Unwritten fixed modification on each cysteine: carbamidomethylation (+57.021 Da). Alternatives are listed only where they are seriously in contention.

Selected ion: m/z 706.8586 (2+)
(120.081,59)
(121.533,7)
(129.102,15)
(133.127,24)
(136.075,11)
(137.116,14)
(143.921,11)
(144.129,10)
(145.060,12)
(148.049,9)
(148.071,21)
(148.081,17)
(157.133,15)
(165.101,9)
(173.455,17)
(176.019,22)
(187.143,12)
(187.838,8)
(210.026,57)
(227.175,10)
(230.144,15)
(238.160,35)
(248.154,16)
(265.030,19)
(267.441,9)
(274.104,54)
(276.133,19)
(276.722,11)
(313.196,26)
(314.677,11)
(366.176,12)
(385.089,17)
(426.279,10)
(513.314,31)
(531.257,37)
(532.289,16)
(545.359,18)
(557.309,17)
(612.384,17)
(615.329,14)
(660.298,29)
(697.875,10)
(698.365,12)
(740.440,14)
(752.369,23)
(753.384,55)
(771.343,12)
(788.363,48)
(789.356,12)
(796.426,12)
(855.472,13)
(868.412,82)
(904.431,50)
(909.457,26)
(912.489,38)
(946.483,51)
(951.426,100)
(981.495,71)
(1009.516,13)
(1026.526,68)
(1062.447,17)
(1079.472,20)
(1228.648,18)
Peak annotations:
313.196,y3+ +GTK[Label:13C(6)15N(2)]
426.279,y4+ +L
513.314,y5+ +S
612.384,y6+ +V
740.440,y7+ +Q
855.472,y8+ +D
912.489,y9+ +G
1026.526,y10+ +N
145.060,b2+ +SG
274.104,b3+ +E
137.116,y1-H2O+
238.160,y2-H2O+
1009.516,y10-NH3+
Proposed sequence: SGELNGDQVSLGTK[Label:13C(6)15N(2)] (0.99)
Mods: a heavy SILAC label on K14; Formula: C51[13C]6H97N15[15N]2O24; Theoretical neutral mass: 1411.7034 Da; Cleavages seen: 10 of 13; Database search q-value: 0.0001; Protein's organism: Homo sapiens; Neutral mass: 1411.703 Da; Stretches of unproven order: S1-G2, G12-K14

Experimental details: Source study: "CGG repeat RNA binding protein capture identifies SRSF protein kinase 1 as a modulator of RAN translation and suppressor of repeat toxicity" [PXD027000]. The biological material was derived from Homo sapiens. Triplex SILAC HEK293T, PP7-tagged RNA baits captured with PCP-3xFLAG on M2 FLAG beads; on-bead DTT reduction and trypsin digestion; 50 cm PepMap C18 nano-LC, 180 min gradient; Orbitrap Fusion. Protein digestion was performed with trypsin. The instrument in this experiment was Orbitrap Fusion; ions were fragmented by HCD.